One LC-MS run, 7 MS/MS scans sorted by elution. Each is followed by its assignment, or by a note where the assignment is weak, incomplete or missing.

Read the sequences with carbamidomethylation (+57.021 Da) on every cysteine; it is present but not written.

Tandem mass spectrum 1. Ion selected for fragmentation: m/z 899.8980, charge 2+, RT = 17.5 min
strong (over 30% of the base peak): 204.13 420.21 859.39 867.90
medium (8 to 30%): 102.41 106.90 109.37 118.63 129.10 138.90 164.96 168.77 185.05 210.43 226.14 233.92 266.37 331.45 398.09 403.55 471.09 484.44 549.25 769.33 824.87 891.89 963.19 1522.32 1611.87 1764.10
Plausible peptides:
* KATSHTEM[Oxidation]QGYETDGK | fairly confident, 85%
Fragment assignments: [(129.10, "y1-H2O"), (204.13, "y2"), (420.21, "y4"), (549.25, "y5"), (769.33, "y7"), (867.90, "parent-CH4SO++")]

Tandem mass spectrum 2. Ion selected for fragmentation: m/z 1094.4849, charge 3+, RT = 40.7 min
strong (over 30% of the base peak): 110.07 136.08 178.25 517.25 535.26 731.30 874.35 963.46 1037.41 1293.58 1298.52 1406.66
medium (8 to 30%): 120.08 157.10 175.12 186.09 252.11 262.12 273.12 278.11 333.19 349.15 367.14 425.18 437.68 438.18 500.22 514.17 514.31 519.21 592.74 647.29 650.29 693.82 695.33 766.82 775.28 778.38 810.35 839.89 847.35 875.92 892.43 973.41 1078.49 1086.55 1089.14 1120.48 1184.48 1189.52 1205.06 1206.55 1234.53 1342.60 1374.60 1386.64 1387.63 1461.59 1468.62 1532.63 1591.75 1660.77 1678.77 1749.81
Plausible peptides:
* HNDM[Oxidation]FNVYFNYAASGQISQDANKDW[Oxidation]GTR | fairly confident, 90%
Fragment assignments: [(110.07, "immonium H"), (120.08, "immonium F"), (136.08, "immonium Y"), (175.12, "y1"), (186.09, "internal GQ"), (252.11, "b2"), (262.12, "internal FN"), (273.12, "internal SGQ"), (278.11, "internal NY"), (333.19, "y3"), (349.15, "internal NYA"), (367.14, "b3"), (425.18, "internal YFN"), (437.68, "b7++"), (514.17, "b4"), (517.25, "y4-H2O"), (519.21, "b8++"), (535.26, "y4"), (592.74, "b9++"), (647.29, "y11++"), (650.29, "y5"), (695.33, "y12-NH3++"), (731.30, "b11++"), (766.82, "b12++"), (775.28, "b6"), (778.38, "y6"), (810.35, "b7-CH4SO"), (839.89, "y15++"), (874.35, "b7"), (892.43, "y7"), (963.46, "y8"), (973.41, "b8-CH4SO"), (1037.41, "b8"), (1078.49, "y9"), (1120.48, "b9-CH4SO"), (1184.48, "b9"), (1189.52, "y10-NH3"), (1206.55, "y10"), (1234.53, "b10-CH4SO"), (1293.58, "y11"), (1298.52, "b10"), (1406.66, "y12"), (1461.59, "b11"), (1468.62, "b12-CH4SO"), (1532.63, "b12"), (1591.75, "y14"), (1660.77, "y15-H2O"), (1678.77, "y15"), (1749.81, "y16")]

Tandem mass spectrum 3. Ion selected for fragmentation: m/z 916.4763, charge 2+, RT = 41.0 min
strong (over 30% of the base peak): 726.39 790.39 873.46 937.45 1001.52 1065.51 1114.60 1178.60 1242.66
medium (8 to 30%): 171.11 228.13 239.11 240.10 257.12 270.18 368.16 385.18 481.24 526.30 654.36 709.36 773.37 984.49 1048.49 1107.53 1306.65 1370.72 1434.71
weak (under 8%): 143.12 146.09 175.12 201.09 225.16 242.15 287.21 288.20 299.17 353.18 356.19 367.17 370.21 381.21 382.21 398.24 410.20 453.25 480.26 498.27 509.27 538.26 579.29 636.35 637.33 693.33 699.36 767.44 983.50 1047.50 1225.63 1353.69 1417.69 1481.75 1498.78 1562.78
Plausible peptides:
* MDLVQQLSDIVKM[Oxidation]HR picked at isotope +3 | fairly confident, 85%
Fragment assignments: [(175.12, "y1"), (356.19, "internal VQQ"), (370.21, "internal QQL"), (726.39, "y12-H2O++"), (983.50, "y8-H2O"), (984.49, "y8-NH3"), (1001.52, "y8"), (1114.60, "y9"), (1353.69, "b12-NH3")]

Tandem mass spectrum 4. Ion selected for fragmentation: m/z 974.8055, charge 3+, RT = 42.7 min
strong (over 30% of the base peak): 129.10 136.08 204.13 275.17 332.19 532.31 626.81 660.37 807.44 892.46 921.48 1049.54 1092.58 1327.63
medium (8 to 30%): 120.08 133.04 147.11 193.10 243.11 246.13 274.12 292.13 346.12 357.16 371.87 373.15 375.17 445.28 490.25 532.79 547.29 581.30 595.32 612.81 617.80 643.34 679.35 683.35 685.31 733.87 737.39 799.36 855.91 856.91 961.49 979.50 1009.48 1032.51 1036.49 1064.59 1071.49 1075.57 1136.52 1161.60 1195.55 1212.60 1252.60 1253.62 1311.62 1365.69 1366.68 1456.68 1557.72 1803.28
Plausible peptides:
* DKVGQHNISLCITEDYQNFQSLGGAK | confident, 98%
Fragment assignments: [(120.08, "immonium F"), (129.10, "y1-H2O"), (133.04, "immonium C(cam)"), (136.08, "immonium Y"), (147.11, "y1"), (243.11, "internal QN"), (246.13, "internal LC-CO"), (274.12, "internal LC"), (275.17, "y3"), (292.13, "internal YQ"), (332.19, "y4"), (346.12, "internal TED"), (357.16, "internal CIT-H2O"), (375.17, "internal CIT"), (445.28, "y5"), (490.25, "b9++"), (532.31, "y6"), (617.80, "b11-H2O++"), (626.81, "b11++"), (643.34, "y7-NH3"), (660.37, "y7"), (683.35, "b12++"), (733.87, "b13++"), (807.44, "y8"), (855.91, "b15++"), (892.46, "b8"), (921.48, "y9"), (961.49, "b9-H2O"), (979.50, "b9"), (1032.51, "y10-NH3"), (1049.54, "y10"), (1092.58, "b10"), (1212.60, "y11"), (1252.60, "b11"), (1327.63, "y12"), (1365.69, "b12"), (1456.68, "y13"), (1557.72, "y14")]

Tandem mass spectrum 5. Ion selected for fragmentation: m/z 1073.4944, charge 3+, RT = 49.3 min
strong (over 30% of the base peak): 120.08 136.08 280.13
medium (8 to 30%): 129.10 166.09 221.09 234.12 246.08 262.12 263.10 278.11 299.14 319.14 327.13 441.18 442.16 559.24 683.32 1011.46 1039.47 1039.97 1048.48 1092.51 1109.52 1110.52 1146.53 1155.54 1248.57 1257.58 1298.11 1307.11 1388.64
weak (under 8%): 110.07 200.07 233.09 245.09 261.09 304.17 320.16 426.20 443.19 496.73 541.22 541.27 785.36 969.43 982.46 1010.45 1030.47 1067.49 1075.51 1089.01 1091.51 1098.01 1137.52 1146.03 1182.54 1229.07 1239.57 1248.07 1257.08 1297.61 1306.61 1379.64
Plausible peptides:
* EDKADKDAHVW[Trp->Kynurenin]GVNLDGNNINFGVYYNF | doubtful, 30%
Fragment assignments: [(110.07, "immonium H"), (120.08, "immonium F"), (136.08, "immonium Y"), (166.09, "y1"), (262.12, "y2-H2O"), (263.10, "y2-NH3"), (278.11, "internal YN"), (280.13, "y2"), (299.14, "internal YY-CO"), (304.17, "internal FGV"), (319.14, "internal NFG"), (320.16, "internal GVY"), (327.13, "internal YY"), (426.20, "b4-H2O"), (441.18, "internal YYN"), (443.19, "y3"), (496.73, "b9-H2O++"), (541.22, "b5-H2O"), (559.24, "b5"), (785.36, "b14++"), (982.46, "a9"), (1010.45, "b9"), (1011.46, "b9 isotope"), (1067.49, "parent-H2O+++"), (1091.51, "b10-H2O"), (1092.51, "b10-H2O isotope"), (1109.52, "b10"), (1110.52, "b10 isotope"), (1146.53, "b21-H2O++"), (1155.54, "b21++"), (1229.07, "b22++"), (1248.57, "b23-H2O++"), (1257.58, "b23++"), (1298.11, "b24-H2O++"), (1307.11, "b24++"), (1379.64, "b25-H2O++"), (1388.64, "b25++")]

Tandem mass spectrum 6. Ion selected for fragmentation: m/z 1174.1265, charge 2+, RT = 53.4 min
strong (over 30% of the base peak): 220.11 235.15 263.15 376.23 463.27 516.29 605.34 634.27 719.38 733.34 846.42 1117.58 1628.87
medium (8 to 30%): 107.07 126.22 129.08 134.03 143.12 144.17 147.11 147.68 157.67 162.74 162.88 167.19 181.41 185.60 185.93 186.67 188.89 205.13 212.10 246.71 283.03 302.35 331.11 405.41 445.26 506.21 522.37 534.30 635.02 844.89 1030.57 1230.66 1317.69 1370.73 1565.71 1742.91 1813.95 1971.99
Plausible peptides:
* [Delta:H(2)C(2)]-VHLSAANPTLSLGTILVQDDEK | fairly confident, 90%
Fragment assignments: [(147.11, "y1"), (212.10, "internal NP"), (235.15, "a2"), (263.15, "b2"), (376.23, "b3"), (445.26, "b4-H2O"), (463.27, "b4"), (506.21, "y4"), (516.29, "b5-H2O"), (534.30, "b5"), (605.34, "b6"), (634.27, "y5"), (719.38, "b7"), (733.34, "y6"), (846.42, "y7"), (1030.57, "b10"), (1230.66, "y11"), (1317.69, "y12"), (1370.73, "b14-H2O"), (1628.87, "y15"), (1742.91, "y16"), (1813.95, "y17")]

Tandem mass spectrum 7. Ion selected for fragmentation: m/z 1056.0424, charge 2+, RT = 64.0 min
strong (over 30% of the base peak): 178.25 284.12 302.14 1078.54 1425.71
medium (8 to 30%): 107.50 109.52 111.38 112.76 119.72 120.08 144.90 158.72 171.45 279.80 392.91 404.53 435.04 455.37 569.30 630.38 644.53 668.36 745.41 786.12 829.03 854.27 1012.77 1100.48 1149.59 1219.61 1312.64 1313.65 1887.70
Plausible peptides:
* DSVLATVLYAGFEN[Deamidated]GALEIK | fairly confident, 90%
Fragment assignments: [(120.08, "immonium F"), (284.12, "b3-H2O"), (302.14, "b3"), (569.30, "b6-H2O"), (630.38, "y6"), (668.36, "b7-H2O"), (745.41, "y7"), (1078.54, "y10"), (1149.59, "y11"), (1219.61, "b12-H2O"), (1312.64, "y12"), (1313.65, "y12 isotope"), (1425.71, "y13")]

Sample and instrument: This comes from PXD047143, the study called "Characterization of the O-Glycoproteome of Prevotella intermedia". Biological source: Prevotella intermedia ATCC 25611 = DSM 20706. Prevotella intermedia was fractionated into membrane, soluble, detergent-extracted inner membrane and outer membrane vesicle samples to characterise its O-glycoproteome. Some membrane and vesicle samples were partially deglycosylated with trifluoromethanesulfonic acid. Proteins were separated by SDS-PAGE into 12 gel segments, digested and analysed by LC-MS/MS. Enzymatic digestion was performed using trypsin. Instrument for these spectra: Orbitrap Fusion Lumos.